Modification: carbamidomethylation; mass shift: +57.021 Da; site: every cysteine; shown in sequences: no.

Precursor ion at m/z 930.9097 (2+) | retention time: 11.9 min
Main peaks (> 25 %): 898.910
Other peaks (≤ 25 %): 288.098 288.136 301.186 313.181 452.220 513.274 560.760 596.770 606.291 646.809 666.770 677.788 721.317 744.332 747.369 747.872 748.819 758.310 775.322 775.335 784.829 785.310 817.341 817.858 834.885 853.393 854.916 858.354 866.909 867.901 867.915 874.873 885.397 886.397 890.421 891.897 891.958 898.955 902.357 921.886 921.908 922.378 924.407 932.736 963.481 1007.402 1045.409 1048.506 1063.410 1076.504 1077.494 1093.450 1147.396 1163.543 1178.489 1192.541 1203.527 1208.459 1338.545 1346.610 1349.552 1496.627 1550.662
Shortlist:
1. LAEQAERYDDM(ox)ASAM(ox)K: 0.90
Modifications: oxidation on M11 and oxidation on M15
Formula: C75H121N21O30S2
Calculated mass: 1859.8030 Da
Cleavages seen: 6 of 15
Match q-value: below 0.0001
Observed mass: 1859.805 Da
Explained peaks: 301.186 (y3-CH4SO), 452.220 (y4), 513.274 (b5), 606.291 (y6-CH4SO), 721.317 (y7-CH4SO), 748.819 (b13++), 775.335 (b14-H2O++), 785.310 (y7), 898.910 (parent-CH4SO++), 921.908 (parent-H2O++), 922.378 (parent-NH3++), 1045.409 (y9-H2O), 1048.506 (a9), 1063.410 (y9), 1076.504 (b9), 1338.545 (b11), 1496.627 (b13), 1550.662 (b14-NH3)

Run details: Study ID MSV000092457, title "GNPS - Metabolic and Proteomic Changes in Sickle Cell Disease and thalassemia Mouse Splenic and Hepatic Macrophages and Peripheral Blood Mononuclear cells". Organism: Mus musculus. Sample details: material: spleen macrophages; health: beta-thalassemia; genotype: Hbbth3/+ (heterozygous beta1/beta2 globin deletion). Proteolysis was carried out with trypsin. MS instrument: timsTOF Pro 2.